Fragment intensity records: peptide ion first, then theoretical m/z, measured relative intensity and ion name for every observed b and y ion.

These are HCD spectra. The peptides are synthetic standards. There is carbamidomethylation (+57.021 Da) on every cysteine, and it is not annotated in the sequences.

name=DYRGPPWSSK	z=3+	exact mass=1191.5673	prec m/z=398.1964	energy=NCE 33
147.113/319 "y1",
218.103/93 "b3++",
234.145/287 "y2",
246.614/85 "b4++",
279.098/12 "b2",
295.140/243 "b5++",
302.658/24 "y5++",
321.177/536 "y3",
343.666/46 "b6++",
351.184/7 "y6++",
435.199/204 "b3",
436.706/22 "b7++",
457.746/40 "y8++",
492.220/1000 "b4",
507.256/265 "y4",
539.277/16 "y9++",
589.273/55 "b5",
604.309/338 "y5",
701.362/9 "y6",
758.383/10 "y7"

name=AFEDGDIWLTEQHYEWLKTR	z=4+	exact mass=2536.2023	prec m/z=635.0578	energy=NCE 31
175.119/57 "y1",
219.113/388 "b2",
276.167/51 "y2",
348.155/39 "b3",
352.216/30 "y5++",
404.262/67 "y3",
497.584/69 "y11+++",
517.346/61 "y4",
535.279/49 "y12+++",
566.799/85 "y8++",
597.306/110 "y13+++",
630.828/99 "y9++",
635.000/126 "y14+++",
673.343/52 "y15+++",
695.349/206 "y10++",
703.425/51 "y5",
745.873/850 "y11++",
748.315/49 "b7",
802.415/951 "y12++",
832.468/54 "y6",
895.455/1000 "y13++",
951.997/113 "y14++",
995.531/115 "y7",
1009.510/103 "y15++",
1038.021/67 "y16++",
1095.534/57 "y17++",
1132.590/71 "y8"

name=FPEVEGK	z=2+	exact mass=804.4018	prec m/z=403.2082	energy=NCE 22
147.113/10 "y1",
204.134/91 "y2",
245.128/61 "b2",
281.148/1 "y5++",
329.674/1000 "y6++",
333.177/22 "y3",
374.171/17 "b3",
432.245/50 "y4",
473.239/10 "b4",
561.288/214 "y5",
602.282/37 "b5",
658.341/416 "y6"

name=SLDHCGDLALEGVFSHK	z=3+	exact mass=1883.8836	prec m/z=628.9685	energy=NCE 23
147.113/73 "y1",
201.123/72 "b2",
284.172/63 "y2",
337.685/112 "y6++",
371.204/111 "y3",
393.148/31 "b7++",
402.206/173 "y7++",
449.690/146 "b8++",
453.209/19 "b4",
458.748/433 "y8++",
485.208/495 "b9++",
494.267/131 "y9++",
518.272/284 "y4",
541.750/203 "b10++",
550.809/95 "y10++",
606.272/227 "b11++",
617.341/149 "y5",
634.782/195 "b12++",
674.362/899 "y6",
684.317/74 "b13++",
716.848/104 "y13++",
757.851/25 "b14++",
785.288/119 "b7",
803.405/850 "y7",
842.891/179 "y15++",
869.896/28 "b16++",
898.372/296 "b8",
916.489/315 "y8",
969.409/1000 "b9",
987.526/92 "y9",
1082.494/219 "b10",
1211.536/31 "b11",
1268.558/27 "b12"

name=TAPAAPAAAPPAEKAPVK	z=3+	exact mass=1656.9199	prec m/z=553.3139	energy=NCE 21
147.113/32 "y1",
173.092/299 "b2",
341.182/58 "b4",
412.219/96 "b5",
468.779/298 "y9++",
504.298/20 "y10++",
539.816/19 "y11++",
623.861/492 "y13++",
659.380/143 "y14++",
694.898/91 "y15++",
722.383/20 "b9",
743.425/1000 "y16++",
839.499/46 "y8",
936.551/48 "y9"

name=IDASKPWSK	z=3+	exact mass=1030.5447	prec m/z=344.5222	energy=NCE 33
147.113/176 "y1",
229.118/64 "b2",
234.145/358 "y2",
259.142/37 "y4++",
323.190/21 "y5++",
366.706/46 "y6++",
402.224/74 "y7++",
420.224/205 "y3",
459.738/25 "y8++",
517.277/1000 "y4",
645.372/96 "y5",
732.404/157 "y6",
803.441/12 "y7"

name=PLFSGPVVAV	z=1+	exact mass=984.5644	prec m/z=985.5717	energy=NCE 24
211.144/7 "b2",
288.192/11 "y3",
358.213/31 "b3",
445.245/43 "b4",
484.313/134 "y5",
502.266/68 "b5",
541.334/98 "y6",
599.319/22 "b6",
628.366/112 "y7",
698.387/342 "b7",
775.435/92 "y8",
797.456/1000 "b8",
868.493/583 "b9",
888.519/10 "y9"

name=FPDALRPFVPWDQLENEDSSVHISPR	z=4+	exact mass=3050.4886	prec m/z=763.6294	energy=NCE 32
175.119/74 "y1",
245.128/206 "b2",
272.172/231 "y2",
305.177/329 "y5++",
350.692/21 "b6++",
354.711/42 "y6++",
359.204/939 "y3",
360.155/62 "b3",
398.227/42 "y7++",
399.219/151 "b7++",
431.193/64 "b4",
441.743/245 "y8++",
472.288/516 "y4",
472.753/133 "b8++",
499.257/114 "y9++",
522.287/271 "b9++",
544.277/20 "b5",
563.778/84 "y10++",
570.814/106 "b10++",
609.347/715 "y5",
620.799/326 "y11++",
663.853/50 "b11++",
670.317/525 "y17+++",
685.321/388 "y12++",
700.378/157 "b6",
703.340/23 "y18+++",
708.415/162 "y6",
721.367/134 "b12++",
741.863/337 "y13++",
785.396/103 "b13++",
795.447/176 "y7",
805.892/113 "y14++",
841.938/36 "b14++",
863.406/258 "y15++",
874.442/25 "y22+++",
882.479/319 "y8",
898.121/25 "y23+++",
906.459/30 "b15++",
927.449/15 "b24+++",
936.463/78 "y24+++",
944.499/190 "b8",
956.445/131 "y16++",
963.481/50 "b16++",
968.814/38 "y25+++",
997.506/356 "y9",
1004.972/262 "y17++",
1043.567/1000 "b9",
1126.549/169 "y10",
1240.592/241 "y11",
1326.699/82 "b11",
1369.634/189 "y12",
1441.726/90 "b12",
1482.718/62 "y13",
1610.777/20 "y14"

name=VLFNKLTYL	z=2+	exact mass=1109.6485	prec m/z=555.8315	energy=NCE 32
132.102/402 "y1",
213.160/978 "b2",
295.165/481 "y2",
360.228/30 "b3",
396.213/49 "y3",
449.755/26 "y7++",
474.271/53 "b4",
506.297/126 "y8++",
509.297/22 "y4",
602.366/108 "b5",
637.392/290 "y5",
715.450/182 "b6",
751.435/420 "y6",
816.498/328 "b7",
898.503/1000 "y7",
979.561/70 "b8",
1011.587/145 "y8"